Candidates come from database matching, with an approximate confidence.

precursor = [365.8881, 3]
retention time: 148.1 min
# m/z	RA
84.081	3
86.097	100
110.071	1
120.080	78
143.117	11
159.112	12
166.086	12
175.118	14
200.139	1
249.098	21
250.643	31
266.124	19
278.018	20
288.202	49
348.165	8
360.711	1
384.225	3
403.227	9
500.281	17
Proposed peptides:
1) QVVVGLPDIR | 0.90
Formula: C49H86N14O14; Calculated mass: 1094.6448 Da; Cleavages seen: 4 of 9; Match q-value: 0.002; Protein match: ATP-dependent zinc metalloprotease FtsH (ftsH, Q88DV1); Position in protein: 321-330; Taxon: Pseudomonas putida; Measured neutral mass: 1094.642 Da; Residues the ladder does not order: Q1-L6
Fragment ions: immonium L/I (86.10), y1 (175.12), a2 (200.14), y4²⁺ (250.64), y2 (288.20), y3 (403.23), y4 (500.28)

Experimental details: Sample organism: Pseudomonas putida KT2440. Sample details: strain: PaW85 (KT2440 isogenic); material: whole cells; genotype: truA deletion; medium: M9 glucose + casamino acids; time: mid-log phase. Proteins were proteolysed with trypsin. Acquisition was done on LTQ Orbitrap XL.